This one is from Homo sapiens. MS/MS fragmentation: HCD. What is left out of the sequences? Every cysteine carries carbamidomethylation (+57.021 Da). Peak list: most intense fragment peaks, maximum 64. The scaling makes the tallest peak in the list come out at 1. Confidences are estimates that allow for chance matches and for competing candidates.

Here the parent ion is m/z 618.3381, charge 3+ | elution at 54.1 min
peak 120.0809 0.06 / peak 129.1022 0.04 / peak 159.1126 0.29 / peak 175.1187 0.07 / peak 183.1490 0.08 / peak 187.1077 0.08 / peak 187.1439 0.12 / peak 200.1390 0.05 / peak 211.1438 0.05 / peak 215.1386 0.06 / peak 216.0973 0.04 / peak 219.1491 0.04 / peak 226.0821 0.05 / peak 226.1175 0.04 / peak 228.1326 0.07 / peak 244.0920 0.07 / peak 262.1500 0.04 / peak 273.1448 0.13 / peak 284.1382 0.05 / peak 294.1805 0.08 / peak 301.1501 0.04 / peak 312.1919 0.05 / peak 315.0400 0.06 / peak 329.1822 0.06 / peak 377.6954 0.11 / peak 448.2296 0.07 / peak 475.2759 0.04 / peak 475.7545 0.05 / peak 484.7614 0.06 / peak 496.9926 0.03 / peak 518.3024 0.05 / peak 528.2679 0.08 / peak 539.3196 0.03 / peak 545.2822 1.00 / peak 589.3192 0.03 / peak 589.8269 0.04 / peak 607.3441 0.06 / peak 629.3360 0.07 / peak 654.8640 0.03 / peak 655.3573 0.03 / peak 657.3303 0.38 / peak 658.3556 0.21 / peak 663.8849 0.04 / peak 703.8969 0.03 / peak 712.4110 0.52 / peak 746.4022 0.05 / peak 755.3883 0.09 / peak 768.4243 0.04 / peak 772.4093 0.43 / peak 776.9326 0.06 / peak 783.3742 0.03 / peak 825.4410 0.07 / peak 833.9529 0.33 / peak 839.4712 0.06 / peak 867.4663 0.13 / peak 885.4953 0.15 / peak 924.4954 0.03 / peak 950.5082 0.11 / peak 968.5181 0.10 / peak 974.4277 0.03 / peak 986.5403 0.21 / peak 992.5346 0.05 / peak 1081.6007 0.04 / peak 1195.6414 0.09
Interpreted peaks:
- 159.1126: int(SV-28)
- 175.1187: y1
- 183.1490: int(PL-28)
- 187.1077: int(SV)
- 187.1439: int(LT-28)
- 200.1390: a2
- 211.1438: int(PL)
- 215.1386: int(LT)
- 216.0973: int(NE-28)
- 226.0821: int(NE-18)
- 228.1326: b2
- 244.0920: int(NE)
- 262.1500: y2
- 273.1448: y4^2+
- 284.1382: int(PW)
- 294.1805: int(PLT-18)
- 301.1501: int(SVN)
- 312.1919: int(PLT)
- 329.1822: int(TLN)
- 377.6954: b7^2+
- 448.2296: y3
- 475.7545: b9-18^2+
- 484.7614: b9^2+
- 528.2679: b5
- 539.3196: int(PLTLN)
- 545.2822: y4
- 589.3192: b11-18^2+
- 589.8269: y10-18^2+
- 654.8640: b12^2+
- 657.3303: b6
- 658.3556: y5
- 755.3883: y6-17
- 772.4093: y6
- 867.4663: b8
- 885.4953: y7
- 950.5082: b9-18
- 968.5181: b9
- 986.5403: y8
- 1081.6007: b10
- 1195.6414: b11
Likeliest peptide: [+42.0106]-GKSVNEPLTLNIPWSR (very likely)
Mass error: +4.4 ppm | Bond coverage: 12 of 15 | Protein's organism: Homo sapiens | Precursor neutral mass: 1851.992 Da | Residues the ladder does not order: G1-K2, S3-N5